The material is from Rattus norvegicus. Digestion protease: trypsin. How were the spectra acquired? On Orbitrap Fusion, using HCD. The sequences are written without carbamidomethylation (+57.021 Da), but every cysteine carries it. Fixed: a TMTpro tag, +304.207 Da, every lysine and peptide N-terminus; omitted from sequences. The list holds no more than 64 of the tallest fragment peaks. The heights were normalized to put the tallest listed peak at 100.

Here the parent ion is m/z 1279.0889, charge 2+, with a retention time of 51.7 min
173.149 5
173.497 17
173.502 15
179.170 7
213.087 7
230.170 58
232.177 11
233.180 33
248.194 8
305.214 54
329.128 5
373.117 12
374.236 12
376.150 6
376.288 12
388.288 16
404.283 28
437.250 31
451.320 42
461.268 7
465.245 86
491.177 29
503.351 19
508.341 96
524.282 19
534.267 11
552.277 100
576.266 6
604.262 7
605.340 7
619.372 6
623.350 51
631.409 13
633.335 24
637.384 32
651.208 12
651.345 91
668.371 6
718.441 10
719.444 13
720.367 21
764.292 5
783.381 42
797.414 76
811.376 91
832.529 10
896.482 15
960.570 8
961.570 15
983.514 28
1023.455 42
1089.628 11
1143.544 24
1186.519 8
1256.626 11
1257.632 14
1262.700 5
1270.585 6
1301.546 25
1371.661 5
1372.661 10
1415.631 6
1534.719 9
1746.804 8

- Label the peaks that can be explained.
  451.320 y1, 508.341 y2, 637.384 y3, 797.414 y4, 896.482 y5, 983.514 y6, 1143.544 y7, 1256.626 y8, 1371.661 y9, 1534.719 y10, 1746.804 y12, 465.245 b1, 552.277 b2, 651.345 b3, 811.376 b4, 1023.455 b6, 1186.519 b7, 1301.546 b8, 619.372 y3-H2O, 534.267 b2-H2O, 633.335 b3-H2O, 437.250 a1, 524.282 a2, 623.350 a3, 783.381 a4, 1270.585 parent-NH3 2+, 213.087 internal PD, 373.117 internal CPD, 376.150 internal PDY, 491.177 internal PDYD, 604.262 internal PDYDL, 764.292 internal PDYDLC, 305.214 intact tag, 1257.632 y8 13C

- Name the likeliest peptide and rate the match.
  CSVCPDYDLCSVCEGK (prob. 0.99)

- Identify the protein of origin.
  Sequestosome-1 (Sqstm1, O08623), residues 139 to 154.

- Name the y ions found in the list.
  y1, y2, y3, y4, y5, y6, y7, y8, y9, y10 and y12.

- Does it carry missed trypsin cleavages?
  Missed sites: 0.

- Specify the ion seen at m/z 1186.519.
  m/z 1186.519 = b7; the first 7 residues (CSVCPDY), charge 1+.